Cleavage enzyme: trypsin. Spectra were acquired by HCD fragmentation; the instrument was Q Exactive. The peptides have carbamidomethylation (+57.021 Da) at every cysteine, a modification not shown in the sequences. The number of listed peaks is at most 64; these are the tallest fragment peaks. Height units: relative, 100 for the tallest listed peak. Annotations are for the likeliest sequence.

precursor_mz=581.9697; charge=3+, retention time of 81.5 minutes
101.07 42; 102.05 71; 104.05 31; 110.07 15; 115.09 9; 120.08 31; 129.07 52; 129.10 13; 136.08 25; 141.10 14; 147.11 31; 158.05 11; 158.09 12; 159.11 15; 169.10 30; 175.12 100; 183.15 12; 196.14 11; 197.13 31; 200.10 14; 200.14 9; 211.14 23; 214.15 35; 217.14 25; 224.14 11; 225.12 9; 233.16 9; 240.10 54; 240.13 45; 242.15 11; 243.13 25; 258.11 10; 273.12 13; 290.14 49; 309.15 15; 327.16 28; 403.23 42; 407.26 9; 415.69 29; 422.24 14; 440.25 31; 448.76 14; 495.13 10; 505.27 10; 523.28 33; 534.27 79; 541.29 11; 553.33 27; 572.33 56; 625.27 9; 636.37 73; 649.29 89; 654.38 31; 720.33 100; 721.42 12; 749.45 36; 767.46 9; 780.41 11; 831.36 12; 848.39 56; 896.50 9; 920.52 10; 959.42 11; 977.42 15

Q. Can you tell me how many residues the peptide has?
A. Length: 16 residues.

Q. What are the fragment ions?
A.
- y1, 175.12
- y2, 290.14
- y3, 403.23
- y4, 534.27
- y5, 649.29
- y6, 720.33
- y7, 848.39
- y8, 977.42
- b2, 211.14
- b5, 440.25
- b6, 553.33
- b7, 654.38
- b8, 767.46
- b9, 896.50
- y1-NH3, 158.09
- y2-NH3, 273.12
- y7-NH3, 831.36
- y7-H2O 2+, 415.69
- y8-H2O, 959.42
- b5-H2O, 422.24
- b7-H2O, 636.37
- b8-H2O, 749.45
- a2, 183.15
- PA-CO internal, 141.10
- PA internal, 169.10
- QA internal, 200.10
- IE-H2O internal, 225.12
- EQ-H2O internal, 240.10
- PAA internal, 240.13
- IE internal, 243.13
- EQ internal, 258.11
- PAAS internal, 327.16
- PAASLT internal, 541.29
- imm. Q, 101.07
- imm. E, 102.05
- imm. M, 104.05

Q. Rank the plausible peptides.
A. {"IPAASLTIEQADMIDR": "99%"}

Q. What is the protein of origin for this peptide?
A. Carboxypeptidase Q (Bm9816, A0A1U7F0Y6), residues 206 to 221.